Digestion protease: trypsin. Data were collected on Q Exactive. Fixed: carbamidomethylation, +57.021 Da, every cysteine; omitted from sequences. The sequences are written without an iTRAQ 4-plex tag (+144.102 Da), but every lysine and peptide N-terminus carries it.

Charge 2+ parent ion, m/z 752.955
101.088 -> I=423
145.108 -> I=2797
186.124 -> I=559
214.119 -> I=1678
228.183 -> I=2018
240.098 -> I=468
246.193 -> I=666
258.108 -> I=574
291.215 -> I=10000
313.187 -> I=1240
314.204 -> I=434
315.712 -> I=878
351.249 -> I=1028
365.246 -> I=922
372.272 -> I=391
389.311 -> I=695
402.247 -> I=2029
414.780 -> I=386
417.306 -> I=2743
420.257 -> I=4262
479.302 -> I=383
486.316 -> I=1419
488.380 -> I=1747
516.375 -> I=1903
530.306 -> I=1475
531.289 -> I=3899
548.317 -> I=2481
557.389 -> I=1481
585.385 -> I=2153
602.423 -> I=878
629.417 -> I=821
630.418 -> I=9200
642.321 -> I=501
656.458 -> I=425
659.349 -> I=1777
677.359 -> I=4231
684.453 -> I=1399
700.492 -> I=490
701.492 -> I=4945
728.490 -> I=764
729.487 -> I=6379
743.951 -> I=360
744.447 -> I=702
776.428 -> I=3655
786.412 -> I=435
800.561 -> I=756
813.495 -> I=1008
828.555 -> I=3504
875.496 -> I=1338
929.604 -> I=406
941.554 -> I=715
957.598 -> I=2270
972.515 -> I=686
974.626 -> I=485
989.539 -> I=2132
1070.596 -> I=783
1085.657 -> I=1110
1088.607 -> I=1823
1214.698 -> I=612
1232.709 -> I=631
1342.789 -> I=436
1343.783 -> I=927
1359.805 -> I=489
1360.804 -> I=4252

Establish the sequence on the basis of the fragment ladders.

The precursor, m/z 752.955 with charge state 2+, has neutral mass 1503.895 Da.

The y ions, taken from the C-terminus, build up from water plus a proton (19.018):
y1 291.215: +272.197 = K(+144.10)
y2 420.257: +129.042 = E
y3 548.317: +128.060 = Q
y4 677.359: +129.042 = E
y5 776.428: +99.069 = V
y6 875.496: +99.068 = V
y7 989.539: +114.043 = N
y8 1088.607: +99.068 = V
Remaining mass between the last y ion and MH+: 416.30 = K(+144.10) with the terminal +144.10

b ladder as read from the N-terminus, with a proton (1.007) as the base:
b1 417.306: +416.299 = K(+144.10) with the terminal +144.10
b2 516.375: +99.069 = V
b3 630.418: +114.043 = N
b4 729.487: +99.069 = V
b5 828.555: +99.068 = V
b6 957.598: +129.043 = E
b7 1085.657: +128.059 = Q
b8 1214.698: +129.041 = E
From the last b ion to the whole peptide (MH+ - H2O): 272.19 = K(+144.10)

The assignment is KVNVVEQEK, and calculation gives its mass as 1503.899 Da.

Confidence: 99%
Explained peaks: intact tag 145.108; internal VN-CO 186.124; internal VN 214.119; internal EQ-H2O 240.098; internal EQ 258.108; y1+ 291.215; internal VNV 313.187; b4++ 365.246; a1+ 389.311; y2-H2O+ 402.247; b5++ 414.780; b1+ 417.306; y2+ 420.257; b6++ 479.302; a2+ 488.380; b2+ 516.375; y3-H2O+ 530.306; y3-NH3+ 531.289; y3+ 548.317; a3+ 602.423; b3+ 630.418; y4-H2O+ 659.349; y4+ 677.359; a4+ 701.492; b4+ 729.487; precursor-H2O++ 743.951; precursor-NH3++ 744.447; y5+ 776.428; a5+ 800.561; b5+ 828.555; y6+ 875.496; a6+ 929.604; b6+ 957.598; y7-NH3+ 972.515; y7+ 989.539; y8-H2O+ 1070.596; b7+ 1085.657; y8+ 1088.607; b8+ 1214.698